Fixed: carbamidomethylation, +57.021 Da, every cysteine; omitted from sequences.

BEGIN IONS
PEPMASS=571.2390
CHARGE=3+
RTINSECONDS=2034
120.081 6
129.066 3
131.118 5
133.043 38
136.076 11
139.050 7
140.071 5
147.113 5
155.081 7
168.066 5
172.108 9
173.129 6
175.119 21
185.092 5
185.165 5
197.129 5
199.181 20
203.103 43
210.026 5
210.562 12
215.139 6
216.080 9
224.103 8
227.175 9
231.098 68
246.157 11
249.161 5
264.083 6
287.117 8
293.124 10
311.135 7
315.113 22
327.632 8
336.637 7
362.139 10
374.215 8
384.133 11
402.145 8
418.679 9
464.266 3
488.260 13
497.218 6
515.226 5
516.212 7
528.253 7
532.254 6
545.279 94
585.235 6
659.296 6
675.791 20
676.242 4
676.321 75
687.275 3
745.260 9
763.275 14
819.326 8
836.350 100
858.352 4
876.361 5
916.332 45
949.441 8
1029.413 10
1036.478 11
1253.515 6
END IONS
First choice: TEMPGCSLCMGNQAR - near certain
Elemental formula: C65H110N22O24S4
Cleavages seen: 13 of 14
Source protein: Aconitate hydratase B (acnB, P74582)
Organism: Synechocystis sp.
Neutral mass: 1710.695 Da
Peak labels:
133.043 immonium C(cam)
155.081 internal PG
175.119 y1+
203.103 a2+
231.098 b2+
246.157 y2+
315.113 internal PGC
362.139 b3+
374.215 y3+
402.145 internal PGCS
418.679 y7++
488.260 y4+
515.226 internal PGCSL
516.212 b5+
528.253 y5-NH3+
545.279 y5+
659.296 y6-NH3+
675.791 y12++
676.242 b6+
676.321 y6+
745.260 b7-H2O+
763.275 b7+
819.326 y7-NH3+
836.350 y7+
858.352 b8-H2O+
876.361 b8+
949.441 y8+
1253.515 y11+

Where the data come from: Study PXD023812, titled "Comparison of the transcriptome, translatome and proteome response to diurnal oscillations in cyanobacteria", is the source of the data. Origin (species): Synechocystis sp. PCC 6803 substr. GT-I. Recorded for this sample: strain: PCC 6803 substrain GT-I; material: cells; medium: BG-11; setting: turbidostat photobioreactor, artificial day-night light regime, 7% CO2. Cleavage enzyme: trypsin. Which instrument and fragmentation? Q Exactive HF and HCD.